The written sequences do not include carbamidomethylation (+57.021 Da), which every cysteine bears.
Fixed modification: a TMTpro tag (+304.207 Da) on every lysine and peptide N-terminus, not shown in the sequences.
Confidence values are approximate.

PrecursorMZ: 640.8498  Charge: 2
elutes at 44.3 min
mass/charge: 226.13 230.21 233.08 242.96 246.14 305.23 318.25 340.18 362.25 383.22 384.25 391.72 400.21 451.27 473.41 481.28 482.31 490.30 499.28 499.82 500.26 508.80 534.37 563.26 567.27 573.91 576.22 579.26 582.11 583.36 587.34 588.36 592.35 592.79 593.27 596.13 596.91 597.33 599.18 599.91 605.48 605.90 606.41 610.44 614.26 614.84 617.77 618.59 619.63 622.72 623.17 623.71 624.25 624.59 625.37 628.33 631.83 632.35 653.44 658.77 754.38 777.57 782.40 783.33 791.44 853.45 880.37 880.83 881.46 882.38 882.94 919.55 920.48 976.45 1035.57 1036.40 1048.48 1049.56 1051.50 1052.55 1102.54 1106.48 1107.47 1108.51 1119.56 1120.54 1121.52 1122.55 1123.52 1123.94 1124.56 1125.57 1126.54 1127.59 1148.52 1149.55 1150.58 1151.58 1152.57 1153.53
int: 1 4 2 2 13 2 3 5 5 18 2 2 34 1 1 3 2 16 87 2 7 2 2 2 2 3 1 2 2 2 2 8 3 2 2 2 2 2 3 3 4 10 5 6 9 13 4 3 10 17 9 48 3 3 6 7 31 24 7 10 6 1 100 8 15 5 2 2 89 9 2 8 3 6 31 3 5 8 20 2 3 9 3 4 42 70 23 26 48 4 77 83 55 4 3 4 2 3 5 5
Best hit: GQYEVPAGR [0.99]
PTMs: only the fixed ones
Elemental formula: C50[13C]7H90N14[15N]2O17
Matched intensity: 37%
Source protein: HTH arsR-type domain-containing protein (KY5_3893c, A0A291QB26)
Organism: Streptomyces formicae
Observed mass: 1279.685 Da
Fragment assignments: 362.25: b1 | 383.22: y4-NH3 | 384.25: y4-NH3 M+1 | 400.21: y4 | 481.28: y5-H2O | 490.30: b2 | 499.28: y5 | 625.37: a3 | 628.33: y6 | 631.83: precursor-H2O++ | 653.44: b3 | 754.38: a4 | 782.40: b4 | 783.33: b4 M+1 | 791.44: y7 | 853.45: a5 | 881.46: b5 | 882.38: b5 M+1 | 919.55: y8 | 920.48: y8 M+1 | 1049.56: b7 | 1106.48: b8 | 1107.47: b8 M+1

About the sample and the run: Material from Streptomyces formicae was analysed. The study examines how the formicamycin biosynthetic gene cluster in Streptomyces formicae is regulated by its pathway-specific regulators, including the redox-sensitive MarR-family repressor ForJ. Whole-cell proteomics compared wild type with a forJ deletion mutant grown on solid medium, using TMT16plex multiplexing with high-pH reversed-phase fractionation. The digestion used trypsin. Which instrument and fragmentation? Orbitrap Eclipse and CID. Low-resolution MS/MS; allow 0.5 m/z on fragment masses.